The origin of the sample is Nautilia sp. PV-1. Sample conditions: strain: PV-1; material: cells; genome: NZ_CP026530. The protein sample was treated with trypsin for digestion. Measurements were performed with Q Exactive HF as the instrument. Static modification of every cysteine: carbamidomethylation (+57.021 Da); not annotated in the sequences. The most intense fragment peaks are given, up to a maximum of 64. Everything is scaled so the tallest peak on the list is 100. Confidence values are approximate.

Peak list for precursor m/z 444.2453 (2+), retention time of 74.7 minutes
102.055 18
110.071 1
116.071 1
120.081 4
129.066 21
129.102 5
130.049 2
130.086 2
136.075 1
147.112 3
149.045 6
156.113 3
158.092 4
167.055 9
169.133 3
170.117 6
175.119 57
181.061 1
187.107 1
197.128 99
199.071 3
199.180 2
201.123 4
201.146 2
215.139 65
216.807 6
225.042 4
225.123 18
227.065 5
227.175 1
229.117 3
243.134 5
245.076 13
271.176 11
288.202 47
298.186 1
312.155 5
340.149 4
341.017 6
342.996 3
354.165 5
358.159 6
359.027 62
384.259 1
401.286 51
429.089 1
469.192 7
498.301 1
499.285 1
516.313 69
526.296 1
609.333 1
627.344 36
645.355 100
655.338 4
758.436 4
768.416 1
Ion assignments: 175.12 is y1; 288.20 is y2; 401.29 is y3; 516.31 is y4; 645.36 is y5; 758.44 is y6; 243.13 is b2; 158.09 is y1-NH3; 271.18 is y2-NH3; 384.26 is y3-NH3; 498.30 is y4-H2O; 499.29 is y4-NH3; 627.34 is y5-H2O; 225.12 is b2-H2O; 354.17 is b3-H2O; 469.19 is b4-H2O; 102.06 is a1; 215.14 is a2; 199.18 is internal II-CO; 201.12 is internal DI-CO; 227.07 is internal ED-H2O; 227.18 is internal II; 229.12 is internal DI; 245.08 is internal ED; 340.15 is internal IED-H2O; 358.16 is internal IED
Putative peptide: EIEDIIR, 99%
Formula: C38H66N10O14 | Order not shown by the fragments: none